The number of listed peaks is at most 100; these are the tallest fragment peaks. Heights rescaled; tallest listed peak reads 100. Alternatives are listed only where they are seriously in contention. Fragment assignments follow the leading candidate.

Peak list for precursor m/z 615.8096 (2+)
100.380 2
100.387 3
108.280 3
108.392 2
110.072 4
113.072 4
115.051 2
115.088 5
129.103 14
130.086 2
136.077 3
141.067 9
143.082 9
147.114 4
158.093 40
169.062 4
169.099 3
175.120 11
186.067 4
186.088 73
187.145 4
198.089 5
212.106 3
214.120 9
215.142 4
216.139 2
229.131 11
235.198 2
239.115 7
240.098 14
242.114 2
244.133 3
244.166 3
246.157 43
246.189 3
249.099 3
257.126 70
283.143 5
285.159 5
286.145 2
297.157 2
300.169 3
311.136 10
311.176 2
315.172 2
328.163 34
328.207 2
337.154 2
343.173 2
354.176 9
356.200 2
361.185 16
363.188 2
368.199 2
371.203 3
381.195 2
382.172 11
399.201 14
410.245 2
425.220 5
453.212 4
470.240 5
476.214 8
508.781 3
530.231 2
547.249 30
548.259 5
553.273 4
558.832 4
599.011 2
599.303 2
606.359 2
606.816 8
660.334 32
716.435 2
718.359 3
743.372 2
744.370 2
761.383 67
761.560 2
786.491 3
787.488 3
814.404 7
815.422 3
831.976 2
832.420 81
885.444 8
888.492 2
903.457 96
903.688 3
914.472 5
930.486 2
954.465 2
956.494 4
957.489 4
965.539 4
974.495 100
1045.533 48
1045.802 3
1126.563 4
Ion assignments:
m/z 175.120: y1 +R
m/z 246.157: y2 +A
m/z 361.185: y3 +D
m/z 476.214: y4 +D
m/z 547.249: y5 +A
m/z 660.334: y6 +L
m/z 761.383: y7 +T
m/z 381.195: y7++
m/z 832.420: y8 +A
m/z 903.457: y9 +A
m/z 974.495: y10 +A
m/z 1045.533: y11 +A
m/z 186.088: b2 +NA
m/z 257.126: b3 +A
m/z 328.163: b4 +A
m/z 399.201: b5 +A
m/z 470.240: b6 +A
m/z 343.173: y3-H2O
m/z 743.372: y7-H2O
m/z 814.404: y8-H2O
m/z 885.444: y9-H2O
m/z 169.062: b2-NH3
m/z 239.115: b3-H2O
m/z 240.098: b3-NH3
m/z 311.136: b4-NH3
m/z 382.172: b5-NH3
m/z 453.212: b6-NH3
m/z 553.273: b7-H2O
m/z 158.093: a2
m/z 229.131: a3
m/z 300.169: a4
m/z 371.203: a5
m/z 115.088: int AA-CO
m/z 143.082: int AA
m/z 187.145: int TL-CO
m/z 214.120: int AAA
m/z 215.142: int TL
m/z 244.133: int AAT
m/z 285.159: int AAAA
Proposed peptides:
1. NAAAAATLADDAR - 99%
Elemental formula: C49H83N17O20 | Explained intensity: 82% | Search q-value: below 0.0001 | Protein: Methyl-accepting chemotaxis protein (C3Y92_11605, A0A4P6HL20) | Protein positions: 445-457 | Order not shown by the fragments: N1-A2

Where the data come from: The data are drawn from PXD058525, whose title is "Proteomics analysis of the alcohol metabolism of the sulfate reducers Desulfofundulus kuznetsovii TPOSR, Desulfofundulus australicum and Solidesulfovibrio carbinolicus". Sample details: material: cells; genotype: wild type; treatment: electron donor: methanol; dose: 20 mM; medium: sulfate basal medium with cobalt and vitamin B12; time: mid-exponential phase. Protease used: trypsin. Fragment spectra were generated by HCD and measured on Orbitrap Exploris 480.